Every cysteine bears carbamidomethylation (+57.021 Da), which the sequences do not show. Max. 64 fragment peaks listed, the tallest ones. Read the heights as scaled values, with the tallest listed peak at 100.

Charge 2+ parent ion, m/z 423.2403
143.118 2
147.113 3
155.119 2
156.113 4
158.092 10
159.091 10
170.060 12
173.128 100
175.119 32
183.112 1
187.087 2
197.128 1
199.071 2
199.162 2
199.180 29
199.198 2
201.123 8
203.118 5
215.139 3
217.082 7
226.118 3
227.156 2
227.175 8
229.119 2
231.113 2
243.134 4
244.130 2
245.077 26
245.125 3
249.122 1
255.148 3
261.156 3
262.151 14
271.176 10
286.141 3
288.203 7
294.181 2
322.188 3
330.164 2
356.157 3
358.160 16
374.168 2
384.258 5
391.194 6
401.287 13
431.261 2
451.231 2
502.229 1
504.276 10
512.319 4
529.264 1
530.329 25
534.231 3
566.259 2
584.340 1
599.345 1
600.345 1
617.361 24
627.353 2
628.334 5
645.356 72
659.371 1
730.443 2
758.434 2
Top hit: SIDELIR
Confidence in the match: near certain, 99%
Molecular formula: C36H64N10O13 | Calculated monoisotopic mass: 844.4654 Da | Explained intensity: 72% | Backbone bonds with an ion: 6 of 6 | Protein match: Clustered mitochondria protein homolog (CLU1, A0A175VY37) | Species: Madurella mycetomatis | Neutral mass: 844.466 Da | Order not fixed by the main ion series: none
Interpreted peaks: y1-NH3 = 158.092, a2 = 173.128, y1 = 175.119, b2-H2O = 183.112, int LI-CO = 199.180, b2 = 201.123, int EL-CO = 215.139, int DE-CO = 217.082, int LI = 227.175, int ID = 229.119, int EL = 243.134, int DE = 245.077, y2-NH3 = 271.176, y2 = 288.203, int IDE = 358.160, y3-NH3 = 384.258, y3 = 401.287, y4-H2O = 512.319, y4 = 530.329, y5-NH3 = 628.334, y5 = 645.356, y6 = 758.434

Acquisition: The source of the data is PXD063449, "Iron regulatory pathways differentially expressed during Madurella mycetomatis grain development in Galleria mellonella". Taxon: Madurella mycetomatis. Sample details: strain: MM55; material: mycelia; treatment: iron limitation; time: 7 days; medium: iron-deplete yeast nitrogen base with glucose and glutamine, pH 6.5; extract: SDS lysate, FASP tryptic digest. The peptides come from proteins digested with trypsin. Measured on Q Exactive (HCD).